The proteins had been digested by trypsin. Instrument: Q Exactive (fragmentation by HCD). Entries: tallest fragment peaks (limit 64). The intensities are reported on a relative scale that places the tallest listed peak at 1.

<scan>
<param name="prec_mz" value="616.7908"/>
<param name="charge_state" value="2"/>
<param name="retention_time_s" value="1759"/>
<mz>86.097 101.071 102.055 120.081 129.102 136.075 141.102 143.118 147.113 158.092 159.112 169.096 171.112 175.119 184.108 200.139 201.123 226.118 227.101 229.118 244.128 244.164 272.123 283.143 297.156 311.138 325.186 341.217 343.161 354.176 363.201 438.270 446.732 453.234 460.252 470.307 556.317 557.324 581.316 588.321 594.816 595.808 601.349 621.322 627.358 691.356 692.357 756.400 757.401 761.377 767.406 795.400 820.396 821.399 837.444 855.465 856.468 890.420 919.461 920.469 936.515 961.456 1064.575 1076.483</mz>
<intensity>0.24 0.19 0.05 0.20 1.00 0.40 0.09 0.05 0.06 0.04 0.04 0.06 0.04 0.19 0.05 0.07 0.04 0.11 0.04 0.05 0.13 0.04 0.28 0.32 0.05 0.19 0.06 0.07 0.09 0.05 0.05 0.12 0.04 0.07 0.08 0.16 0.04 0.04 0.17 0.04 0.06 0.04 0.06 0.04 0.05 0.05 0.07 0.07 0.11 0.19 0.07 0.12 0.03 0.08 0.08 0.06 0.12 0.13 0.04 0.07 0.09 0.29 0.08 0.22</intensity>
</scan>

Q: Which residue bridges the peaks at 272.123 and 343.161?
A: The two peaks differ by 71.038; this matches alanine (A), residue mass 71.037.

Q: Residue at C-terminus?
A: It is arginine (R).

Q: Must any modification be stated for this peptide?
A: Yes. To be listed: carbamidomethylation on the N-terminus and carbamidomethylation on C5.

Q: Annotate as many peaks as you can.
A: 175.119 (y1 +R) | 470.307 (y4 +PVV) | 601.349 (y5 +M) | 761.377 (y6 +C[Carbamidomethyl]) | 890.420 (y7 +E) | 961.456 (y8 +A) | 1076.483 (y9 +D) | 272.123 (b2 +[Carbamidomethyl]-VD) | 343.161 (b3 +A) | 158.092 (y1-NH3) | 129.102 (a1) | 244.128 (a2) | 102.055 (immonium E)

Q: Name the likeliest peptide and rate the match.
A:
1. [Carbamidomethyl]-VDAEC[Carbamidomethyl]MPVVR	good

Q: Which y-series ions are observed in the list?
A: y1, y4, y5, y6, y7, y8 and y9.